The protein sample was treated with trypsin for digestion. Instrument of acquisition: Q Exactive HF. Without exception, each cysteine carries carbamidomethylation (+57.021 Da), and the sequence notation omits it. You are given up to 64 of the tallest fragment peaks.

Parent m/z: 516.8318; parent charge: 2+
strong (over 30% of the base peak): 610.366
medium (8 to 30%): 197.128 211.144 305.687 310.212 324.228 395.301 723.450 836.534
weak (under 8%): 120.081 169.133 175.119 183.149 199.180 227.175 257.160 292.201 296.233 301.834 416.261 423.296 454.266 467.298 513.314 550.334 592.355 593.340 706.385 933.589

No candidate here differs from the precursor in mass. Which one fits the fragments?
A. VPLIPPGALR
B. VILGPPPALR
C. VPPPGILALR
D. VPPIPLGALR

A, i.e. VPLIPPGALR.

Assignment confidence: confident
Fragment annotation:
169.133 a2
175.119 y1
183.149 int. PL-CO
197.128 b2
199.180 int. LI-CO
211.144 int. PL
227.175 int. LI
257.160 y5(2+)
292.201 b3-H2O
305.687 y6(2+)
310.212 b3
324.228 int. PLI
395.301 a4
416.261 y4
423.296 b4
467.298 y9(2+)
513.314 y5
593.340 y6-NH3
610.366 y6
723.450 y7
836.534 y8
933.589 y9